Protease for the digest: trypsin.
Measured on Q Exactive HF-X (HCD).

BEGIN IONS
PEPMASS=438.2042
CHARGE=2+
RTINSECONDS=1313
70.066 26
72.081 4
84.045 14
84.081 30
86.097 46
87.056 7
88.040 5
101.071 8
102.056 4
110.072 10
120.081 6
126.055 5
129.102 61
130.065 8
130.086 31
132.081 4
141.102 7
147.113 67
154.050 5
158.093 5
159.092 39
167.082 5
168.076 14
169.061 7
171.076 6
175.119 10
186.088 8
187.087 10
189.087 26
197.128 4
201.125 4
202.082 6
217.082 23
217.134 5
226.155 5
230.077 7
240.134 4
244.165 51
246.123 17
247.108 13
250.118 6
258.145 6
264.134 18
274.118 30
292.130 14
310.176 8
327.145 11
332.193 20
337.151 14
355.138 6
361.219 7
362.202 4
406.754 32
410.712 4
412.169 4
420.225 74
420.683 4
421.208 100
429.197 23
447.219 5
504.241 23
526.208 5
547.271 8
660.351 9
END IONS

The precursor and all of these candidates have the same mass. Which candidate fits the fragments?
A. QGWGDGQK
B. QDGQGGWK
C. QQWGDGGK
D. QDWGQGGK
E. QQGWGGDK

A
b and y ions matched to peaks: 5 for A, 1 for B, 1 for C, 1 for D and 1 for E.

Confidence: near certain
Identified fragments:
147.113 y(1)
129.102 y(1)-H2O
159.092 imm. W
130.086 y(1)-NH3
84.081 imm. K-NH3
504.241 y(5)
332.193 y(3)
337.151 y(6)-NH3++
84.045 imm. Q-NH3
168.076 b(2)-H2O
186.088 b(2)
101.071 a(1)
169.061 b(2)-NH3
230.077 internal GDG
355.138 b(3)-NH3
258.145 y(2)-NH3
526.208 b(5)-H2O
447.219 y(4)
88.040 imm. D
158.093 a(2)